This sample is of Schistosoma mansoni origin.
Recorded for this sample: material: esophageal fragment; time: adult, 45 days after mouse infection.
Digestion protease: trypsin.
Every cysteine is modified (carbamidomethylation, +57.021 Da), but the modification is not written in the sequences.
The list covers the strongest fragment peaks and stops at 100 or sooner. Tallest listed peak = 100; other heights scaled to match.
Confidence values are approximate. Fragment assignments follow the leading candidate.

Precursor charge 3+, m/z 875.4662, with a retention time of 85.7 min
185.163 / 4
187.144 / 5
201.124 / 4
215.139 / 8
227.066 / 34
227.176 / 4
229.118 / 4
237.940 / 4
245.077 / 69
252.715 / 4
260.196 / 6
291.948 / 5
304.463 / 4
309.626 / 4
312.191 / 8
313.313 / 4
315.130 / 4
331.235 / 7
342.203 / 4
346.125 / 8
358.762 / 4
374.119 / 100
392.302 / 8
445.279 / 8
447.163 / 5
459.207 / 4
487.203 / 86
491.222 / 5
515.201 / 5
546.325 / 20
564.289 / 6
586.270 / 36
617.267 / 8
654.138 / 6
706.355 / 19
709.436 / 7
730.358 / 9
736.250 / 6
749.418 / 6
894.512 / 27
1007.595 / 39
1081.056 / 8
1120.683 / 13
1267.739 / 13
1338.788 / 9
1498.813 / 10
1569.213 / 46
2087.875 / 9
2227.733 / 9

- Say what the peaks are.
  260.20 -> y2 +LK | 331.24 -> y3 +A | 709.44 -> y6 +HQL | 894.51 -> y8 +GQ | 1007.60 -> y9 +L | 1120.68 -> y10 +I | 1338.79 -> y12 +AF | 1498.81 -> y13 +C | 245.08 -> b2 +(+42.01)-SD | 374.12 -> b3 +E | 487.20 -> b4 +L | 586.27 -> b5 +V | 227.07 -> b2-H2O | 346.13 -> a3 | 459.21 -> a4 | 201.12 -> internal LD-CO | 227.18 -> internal LL | 229.12 -> internal LD | 315.13 -> internal DAQ | 342.20 -> internal ELV | 445.28 -> internal AFIL

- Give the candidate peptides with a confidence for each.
  (+42.01)-SDELVLLDAQCAFILGQHQLALK
Reliability: 0.99

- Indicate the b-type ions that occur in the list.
  b2, b3, b4 and b5.

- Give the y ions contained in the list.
  y2, y3, y6, y8, y9, y10, y12 and y13.